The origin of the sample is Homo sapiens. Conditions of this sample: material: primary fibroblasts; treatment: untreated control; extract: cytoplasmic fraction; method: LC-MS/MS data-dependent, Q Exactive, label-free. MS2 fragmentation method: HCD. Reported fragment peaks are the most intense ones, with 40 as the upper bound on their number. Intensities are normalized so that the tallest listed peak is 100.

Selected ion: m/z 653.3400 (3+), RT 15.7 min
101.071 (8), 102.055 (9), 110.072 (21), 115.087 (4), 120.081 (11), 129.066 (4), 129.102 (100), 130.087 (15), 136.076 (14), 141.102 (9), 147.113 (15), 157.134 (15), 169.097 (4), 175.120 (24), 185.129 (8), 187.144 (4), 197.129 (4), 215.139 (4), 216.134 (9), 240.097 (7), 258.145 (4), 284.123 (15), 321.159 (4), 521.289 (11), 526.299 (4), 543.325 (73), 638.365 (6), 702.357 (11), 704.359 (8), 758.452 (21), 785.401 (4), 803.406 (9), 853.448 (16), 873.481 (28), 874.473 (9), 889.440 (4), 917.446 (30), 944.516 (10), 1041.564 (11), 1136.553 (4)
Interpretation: RVM(ox)LGETNPADSKPGTIR (confidence 0.99)
Modified residues: oxidation on M3; Elemental formula: C81H140N26O28S; Calculated mass: 1957.0051 Da; Precursor error: -3.5 ppm; Precursor neutral mass: 1956.998 Da; Stretches of unproven order: R1-E6, S12-K13, P14-G15, T16-I17
Peaks accounted for: 102.055 is E immonium; 120.081 is b2-NH3++; 141.102 is internal PA-CO; 169.097 is internal PA; 175.120 is y1+; 187.144 is internal TI-CO; 197.129 is internal TI-H2O; 215.139 is internal TI; 216.134 is internal SK; 284.123 is internal PAD; 521.289 is y10++; 526.299 is y5-NH3+; 543.325 is y5+; 638.365 is b6-CH4SO+; 702.357 is b6+; 758.452 is y7+; 785.401 is b15++; 803.406 is b7+; 853.448 is b8-CH4SO+; 873.481 is y8+; 917.446 is b8+; 944.516 is y9+; 1041.564 is y10+